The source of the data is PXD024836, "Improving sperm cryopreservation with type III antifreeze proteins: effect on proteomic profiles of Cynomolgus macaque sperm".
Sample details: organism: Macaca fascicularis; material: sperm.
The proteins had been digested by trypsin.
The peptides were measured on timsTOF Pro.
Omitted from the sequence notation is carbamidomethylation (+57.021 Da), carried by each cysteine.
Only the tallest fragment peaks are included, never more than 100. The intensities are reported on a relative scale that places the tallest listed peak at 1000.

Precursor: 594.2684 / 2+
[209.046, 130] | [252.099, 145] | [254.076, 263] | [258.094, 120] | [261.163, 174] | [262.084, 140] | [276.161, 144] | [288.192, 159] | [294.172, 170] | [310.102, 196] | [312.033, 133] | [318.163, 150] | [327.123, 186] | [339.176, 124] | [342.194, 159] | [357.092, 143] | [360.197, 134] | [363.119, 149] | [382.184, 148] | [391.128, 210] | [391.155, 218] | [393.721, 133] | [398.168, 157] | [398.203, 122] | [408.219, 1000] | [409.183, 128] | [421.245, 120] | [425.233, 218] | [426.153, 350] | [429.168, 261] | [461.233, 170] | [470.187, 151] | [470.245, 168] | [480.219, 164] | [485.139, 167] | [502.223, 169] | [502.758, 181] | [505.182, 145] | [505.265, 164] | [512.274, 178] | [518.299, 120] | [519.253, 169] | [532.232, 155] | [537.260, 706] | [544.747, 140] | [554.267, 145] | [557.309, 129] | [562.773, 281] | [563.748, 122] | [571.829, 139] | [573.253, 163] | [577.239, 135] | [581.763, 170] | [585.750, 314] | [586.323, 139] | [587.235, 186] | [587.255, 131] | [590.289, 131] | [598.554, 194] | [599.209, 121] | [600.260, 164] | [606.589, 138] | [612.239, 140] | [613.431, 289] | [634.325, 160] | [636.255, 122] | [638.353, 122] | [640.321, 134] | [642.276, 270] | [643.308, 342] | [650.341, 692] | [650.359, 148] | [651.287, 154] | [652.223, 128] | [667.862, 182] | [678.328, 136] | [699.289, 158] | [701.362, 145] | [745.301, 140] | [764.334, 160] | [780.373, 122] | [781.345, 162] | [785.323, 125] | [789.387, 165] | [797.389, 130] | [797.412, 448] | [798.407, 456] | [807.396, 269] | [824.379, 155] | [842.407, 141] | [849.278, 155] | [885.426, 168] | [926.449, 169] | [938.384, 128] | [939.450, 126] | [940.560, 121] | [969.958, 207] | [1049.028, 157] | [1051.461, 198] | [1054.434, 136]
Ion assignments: y3 at 408.219 | y4 at 537.260 | y5 at 650.359 | y6 at 797.412 | y7 at 926.449 | b2 at 262.084 | b3 at 391.128 | b5 at 651.287 | y4-H2O at 519.253 | y6-NH3 at 780.373 | p-NH3++ at 585.750
Likeliest peptide: M[+15.9949]NEFLENFK [99%]
Elemental formula: C53H78N12O17S
Precursor error: -8.9 ppm
Share of listed intensity explained: 19%
Bond coverage: 5 of 8
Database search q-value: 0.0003